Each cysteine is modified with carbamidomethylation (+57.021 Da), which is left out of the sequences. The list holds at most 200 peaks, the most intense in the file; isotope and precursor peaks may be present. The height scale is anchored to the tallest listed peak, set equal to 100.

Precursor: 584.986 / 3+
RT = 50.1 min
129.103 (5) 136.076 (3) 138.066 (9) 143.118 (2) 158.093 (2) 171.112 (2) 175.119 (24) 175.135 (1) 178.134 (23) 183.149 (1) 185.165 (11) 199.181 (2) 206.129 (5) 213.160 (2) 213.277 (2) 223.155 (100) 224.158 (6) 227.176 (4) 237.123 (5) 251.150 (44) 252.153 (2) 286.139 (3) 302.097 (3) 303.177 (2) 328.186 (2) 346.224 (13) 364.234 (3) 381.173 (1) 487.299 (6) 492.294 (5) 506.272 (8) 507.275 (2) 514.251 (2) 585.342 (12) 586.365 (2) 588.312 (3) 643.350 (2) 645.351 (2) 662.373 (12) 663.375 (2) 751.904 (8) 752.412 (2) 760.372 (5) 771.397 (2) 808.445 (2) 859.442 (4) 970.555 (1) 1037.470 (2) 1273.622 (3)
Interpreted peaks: 223.155: a2, 251.150: b2, 175.119: y1, 346.224: b3-H2O, 662.373: y5, 185.165: internal LV-CO, 751.904: y13 2+, 506.272: y4, 224.158: a2 iso1, 760.372: y6-NH3, 859.442: y7-NH3, 227.176: internal IL, 364.234: b3, 588.312: y10 2+, 302.097: internal DGQ(+0.98), 1273.622: y11-NH3, 213.160: internal LV, 752.412: y13 2+ iso1, 199.181: internal IL-CO, 663.375: y5 iso1, 158.093: y1-NH3, 645.351: y5-NH3, 252.153: b2 iso1, 328.186: internal LVD, 808.445: y14 2+, 507.275: y4 iso1
Plausible peptides: {"HILVDGQ(+0.98)LVDRPSFR": 0.95}
Modifications: deamidation on Q7
Elemental formula: C78H125N23O23
Calculated monoisotopic mass: 1751.9319 Da
Stretches of unproven order: V4-D5, G6-D10, P12-F14

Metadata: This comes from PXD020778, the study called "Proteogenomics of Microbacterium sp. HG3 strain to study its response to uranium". The analysed material came from Microbacterium sp. The digestion used trypsin. Data were collected on Q Exactive HF.